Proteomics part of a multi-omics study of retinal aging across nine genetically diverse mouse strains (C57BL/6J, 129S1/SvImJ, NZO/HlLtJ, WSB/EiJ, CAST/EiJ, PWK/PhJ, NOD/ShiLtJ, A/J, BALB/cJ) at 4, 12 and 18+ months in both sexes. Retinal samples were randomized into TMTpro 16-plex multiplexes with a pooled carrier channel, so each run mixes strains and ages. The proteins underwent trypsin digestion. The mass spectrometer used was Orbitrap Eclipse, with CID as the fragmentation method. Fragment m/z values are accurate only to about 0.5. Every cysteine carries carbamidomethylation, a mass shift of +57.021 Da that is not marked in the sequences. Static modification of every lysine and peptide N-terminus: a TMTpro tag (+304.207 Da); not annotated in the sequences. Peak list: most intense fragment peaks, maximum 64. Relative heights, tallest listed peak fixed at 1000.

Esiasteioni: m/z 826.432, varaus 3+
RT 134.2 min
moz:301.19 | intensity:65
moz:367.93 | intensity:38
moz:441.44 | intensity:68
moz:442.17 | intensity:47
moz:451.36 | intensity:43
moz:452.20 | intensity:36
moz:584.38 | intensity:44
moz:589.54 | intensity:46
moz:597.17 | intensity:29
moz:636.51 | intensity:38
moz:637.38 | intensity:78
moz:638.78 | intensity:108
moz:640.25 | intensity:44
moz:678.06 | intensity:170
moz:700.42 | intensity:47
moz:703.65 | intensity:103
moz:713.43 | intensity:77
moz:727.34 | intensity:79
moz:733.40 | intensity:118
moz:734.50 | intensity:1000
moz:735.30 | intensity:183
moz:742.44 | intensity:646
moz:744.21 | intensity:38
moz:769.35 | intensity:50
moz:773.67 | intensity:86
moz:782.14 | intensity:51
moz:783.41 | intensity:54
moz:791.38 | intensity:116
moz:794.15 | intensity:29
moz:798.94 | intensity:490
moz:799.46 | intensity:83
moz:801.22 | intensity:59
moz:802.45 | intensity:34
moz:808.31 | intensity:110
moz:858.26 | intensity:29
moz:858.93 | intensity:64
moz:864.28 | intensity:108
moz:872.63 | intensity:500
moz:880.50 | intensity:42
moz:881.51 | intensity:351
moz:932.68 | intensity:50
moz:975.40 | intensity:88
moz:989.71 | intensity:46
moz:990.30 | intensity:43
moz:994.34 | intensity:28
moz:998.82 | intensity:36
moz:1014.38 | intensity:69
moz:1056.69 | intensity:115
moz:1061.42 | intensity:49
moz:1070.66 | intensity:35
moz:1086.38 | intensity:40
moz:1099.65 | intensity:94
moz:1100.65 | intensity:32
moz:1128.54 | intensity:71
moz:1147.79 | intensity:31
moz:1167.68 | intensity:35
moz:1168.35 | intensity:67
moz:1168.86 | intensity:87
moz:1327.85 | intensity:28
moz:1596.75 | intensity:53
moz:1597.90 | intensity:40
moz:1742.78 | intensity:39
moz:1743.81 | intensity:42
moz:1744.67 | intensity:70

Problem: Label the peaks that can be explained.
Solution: 451.36 -> y1; 637.38 -> y2; 734.50 -> y3; 367.93 -> y3++; 881.51 -> y4; 799.46 -> y9++; 783.41 -> b4; 880.50 -> b5; 1168.86 -> b7; 678.06 -> b8++; 742.44 -> b9++; 1596.75 -> b10; 798.94 -> b10++; 872.63 -> b11++; 733.40 -> b9-H2O++

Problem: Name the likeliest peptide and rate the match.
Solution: LYDSPQCWEIFPWK
Certainty: 99%

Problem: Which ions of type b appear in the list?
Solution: b4, b5, b7, b8, b9, b10 and b11.